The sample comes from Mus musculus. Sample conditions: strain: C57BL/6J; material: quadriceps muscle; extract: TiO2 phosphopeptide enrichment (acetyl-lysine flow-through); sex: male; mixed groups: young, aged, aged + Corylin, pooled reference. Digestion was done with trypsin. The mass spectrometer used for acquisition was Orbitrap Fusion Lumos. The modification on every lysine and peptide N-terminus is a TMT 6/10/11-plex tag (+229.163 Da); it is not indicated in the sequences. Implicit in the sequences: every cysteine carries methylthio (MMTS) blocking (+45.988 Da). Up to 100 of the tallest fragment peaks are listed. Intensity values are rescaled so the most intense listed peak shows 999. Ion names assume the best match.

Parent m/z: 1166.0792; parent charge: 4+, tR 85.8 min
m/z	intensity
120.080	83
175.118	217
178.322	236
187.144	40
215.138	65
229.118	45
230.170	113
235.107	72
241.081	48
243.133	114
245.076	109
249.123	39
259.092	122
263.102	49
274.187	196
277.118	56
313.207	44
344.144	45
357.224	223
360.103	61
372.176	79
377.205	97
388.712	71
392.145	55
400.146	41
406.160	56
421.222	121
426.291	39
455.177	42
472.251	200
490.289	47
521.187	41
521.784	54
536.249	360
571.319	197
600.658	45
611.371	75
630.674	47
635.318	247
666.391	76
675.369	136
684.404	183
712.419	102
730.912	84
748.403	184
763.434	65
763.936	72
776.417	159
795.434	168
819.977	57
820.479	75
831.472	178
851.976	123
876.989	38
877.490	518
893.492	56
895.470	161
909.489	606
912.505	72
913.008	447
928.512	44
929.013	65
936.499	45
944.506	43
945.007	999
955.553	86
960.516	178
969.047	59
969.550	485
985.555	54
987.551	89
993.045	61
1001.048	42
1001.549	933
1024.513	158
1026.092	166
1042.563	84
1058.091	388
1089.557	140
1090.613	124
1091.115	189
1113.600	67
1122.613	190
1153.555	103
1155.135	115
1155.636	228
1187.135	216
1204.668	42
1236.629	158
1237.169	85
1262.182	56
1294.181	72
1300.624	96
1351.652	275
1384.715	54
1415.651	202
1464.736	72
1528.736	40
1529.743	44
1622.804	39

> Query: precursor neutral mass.
First m/z − 1.00728, then × 4: 4660.288 Da.

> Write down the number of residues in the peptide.
It has 37 residues.

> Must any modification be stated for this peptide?
Yes, report oxidation on M1.

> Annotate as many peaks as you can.
175.118	y1
274.187	y2
377.205	b1
490.289	b2
675.369	b4
776.417	b5
666.391	b8(2+)
730.912	b9(2+)
795.434	b10(2+)
851.976	b11(2+)
909.489	b12(2+)
945.007	b13(2+)
1001.549	b14(2+)
1058.091	b15(2+)
1122.613	b16(2+)
1187.135	b17(2+)
1294.181	b19(2+)
426.291	b2-64
611.371	b4-64
712.419	b5-64
936.499	b13-17(2+)
993.045	b14-17(2+)
1113.600	b16-18(2+)
344.144	int. EVD
360.103	int. DED
372.176	int. EEL
392.145	int. DFE
406.160	int. FEE
521.187	int. DFEE
120.080	F immonium
230.170	whole tag

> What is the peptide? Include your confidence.
#1 M[Oxidation]LGQTPTKEELDAIIEEVDEDGSGTIDFEEFLVMMVR 0.99

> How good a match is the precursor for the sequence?
The expected m/z is 1166.0796, making the error -0.3 ppm.

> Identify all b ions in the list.
b1, b2, b4, b5, b8, b9, b10, b11, b12, b13, b14, b15, b16, b17 and b19.

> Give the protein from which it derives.
Troponin C, skeletal muscle (Tnnc2, P20801), residues 46 to 82.